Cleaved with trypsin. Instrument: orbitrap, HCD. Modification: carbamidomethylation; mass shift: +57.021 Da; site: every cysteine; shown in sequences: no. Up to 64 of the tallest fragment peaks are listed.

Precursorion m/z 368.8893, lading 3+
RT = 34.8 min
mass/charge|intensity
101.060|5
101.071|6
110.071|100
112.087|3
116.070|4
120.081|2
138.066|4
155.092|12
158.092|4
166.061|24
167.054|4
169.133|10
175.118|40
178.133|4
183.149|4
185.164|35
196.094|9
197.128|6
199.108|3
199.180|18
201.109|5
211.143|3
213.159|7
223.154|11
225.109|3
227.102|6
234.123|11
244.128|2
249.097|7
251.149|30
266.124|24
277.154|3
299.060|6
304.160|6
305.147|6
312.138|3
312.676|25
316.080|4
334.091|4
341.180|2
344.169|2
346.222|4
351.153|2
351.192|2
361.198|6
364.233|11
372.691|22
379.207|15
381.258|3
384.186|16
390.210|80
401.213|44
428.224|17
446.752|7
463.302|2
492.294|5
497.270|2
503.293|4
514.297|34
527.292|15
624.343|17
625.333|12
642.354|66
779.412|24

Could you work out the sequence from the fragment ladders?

Precursor (3+) at m/z 368.8893: neutral mass 1103.646 Da.

For the y series, read from the C-terminus and start from water plus a proton (19.018):
y1 175.118: +156.100 = R
y2 304.160: +129.042 = E
y3 401.213: +97.053 = P
y4 514.297: +113.084 = L/I
y5 642.354: +128.057 = Q
y6 779.412: +137.058 = H
Last y ion to whole peptide (MH+): 325.24 = a gap that this step does not resolve

For the b series, read from the N-terminus and start from a proton (1.007):
b2 213.159: +212.152 = possibly L/I + V (order not shown)
b4 463.302: +250.143 = possibly H + L/I (order not shown)

Joining the ladders at b 213.159 and y 779.412: 113.09 = L/I

Combined: (212.152 Da)LHQLPER. These steps give only the mass of each gap. Read L as L or I.

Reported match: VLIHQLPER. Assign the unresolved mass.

- VL: calculated 212.152, observed 212.152
The peptide's calculated mass is 1103.645 Da.

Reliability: 0.99
Interpreted peaks:
| m/z | ion |
|---|---|
| 101.071 | immonium Q |
| 110.071 | immonium H |
| 112.087 | immonium R-NH3 |
| 158.092 | y1-NH3 |
| 175.118 | y1 |
| 183.149 | LP-CO internal |
| 185.164 | a2 |
| 199.108 | PE-CO internal |
| 201.109 | y3++ |
| 211.143 | LP internal |
| 213.159 | b2 |
| 223.154 | IH-CO internal |
| 227.102 | PE internal |
| 251.149 | IH internal |
| 266.124 | HQ internal |
| 304.160 | y2 |
| 312.676 | y5-H2O++ |
| 364.233 | LIH internal |
| 379.207 | IHQ internal |
| 384.186 | y3-NH3 |
| 390.210 | y6++ |
| 401.213 | y3 |
| 446.752 | y7++ |
| 463.302 | b4 |
| 492.294 | LIHQ internal |
| 497.270 | y4-NH3 |
| 503.293 | y8++ |
| 514.297 | y4 |
| 624.343 | y5-H2O |
| 625.333 | y5-NH3 |
| 642.354 | y5 |
| 779.412 | y6 |